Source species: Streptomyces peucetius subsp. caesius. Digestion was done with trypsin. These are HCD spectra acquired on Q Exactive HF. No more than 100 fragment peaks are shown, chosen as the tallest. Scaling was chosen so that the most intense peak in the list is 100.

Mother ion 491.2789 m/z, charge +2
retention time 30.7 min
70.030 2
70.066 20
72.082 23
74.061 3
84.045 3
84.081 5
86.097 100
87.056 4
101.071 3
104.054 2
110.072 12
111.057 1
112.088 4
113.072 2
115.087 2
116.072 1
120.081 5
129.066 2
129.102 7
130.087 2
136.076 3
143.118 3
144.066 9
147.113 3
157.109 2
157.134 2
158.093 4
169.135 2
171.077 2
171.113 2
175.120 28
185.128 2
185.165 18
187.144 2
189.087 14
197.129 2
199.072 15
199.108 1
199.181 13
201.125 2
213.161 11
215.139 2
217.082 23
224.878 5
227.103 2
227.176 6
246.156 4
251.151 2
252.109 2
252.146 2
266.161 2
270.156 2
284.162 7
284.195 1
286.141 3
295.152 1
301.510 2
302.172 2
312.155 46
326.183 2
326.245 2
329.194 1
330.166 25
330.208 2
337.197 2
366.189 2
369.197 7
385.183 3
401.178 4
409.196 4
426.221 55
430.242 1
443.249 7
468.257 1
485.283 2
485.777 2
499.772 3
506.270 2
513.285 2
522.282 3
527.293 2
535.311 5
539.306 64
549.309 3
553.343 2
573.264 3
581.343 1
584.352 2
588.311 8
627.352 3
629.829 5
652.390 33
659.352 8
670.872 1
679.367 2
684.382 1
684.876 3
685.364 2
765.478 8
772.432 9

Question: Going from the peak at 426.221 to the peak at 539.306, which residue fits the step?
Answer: For a gap of 113.085, the match is leucine or isoleucine (L/I), with residue mass 113.084.

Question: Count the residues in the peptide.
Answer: It has 9 residues.

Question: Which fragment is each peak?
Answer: y1 = 175.120; y3 = 369.197; y4 = 426.221; y5 = 539.306; y5^2 = 270.156; y6 = 652.390; y7 = 765.478; b2 = 217.082; b3 = 330.166; b4 = 443.249; y1-18 = 157.109; y1-17 = 158.093; y2-17 = 295.152; y4-17 = 409.196; y5-17 = 522.282; b2-18 = 199.072; b3-18 = 312.155; a2 = 189.087; a3 = 302.172; int IG-28 = 143.118; int IG = 171.113; int TL-28 = 187.144; int TL-18 = 197.129; int LL-28 = 199.181; int TL = 215.139; int LL = 227.176; int GGH = 252.109; int LIG = 284.195; imm(T) = 74.061; imm(L/I) = 86.097; imm(H) = 110.072; imm(R-17) = 112.088

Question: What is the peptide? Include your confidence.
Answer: DTLLIGGHR
Posterior probability: 99%

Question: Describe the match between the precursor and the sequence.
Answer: The computed m/z is 491.2774; the error is therefore +3.0 ppm.

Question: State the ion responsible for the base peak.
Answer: Ion imm(L/I) is the peak at m/z 86.097: the immonium ion of leucine or isoleucine.

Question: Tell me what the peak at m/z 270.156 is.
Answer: m/z: 270.156 | Ion: y5^2 | Description: the last 5 residues (IGGHR), charge 2+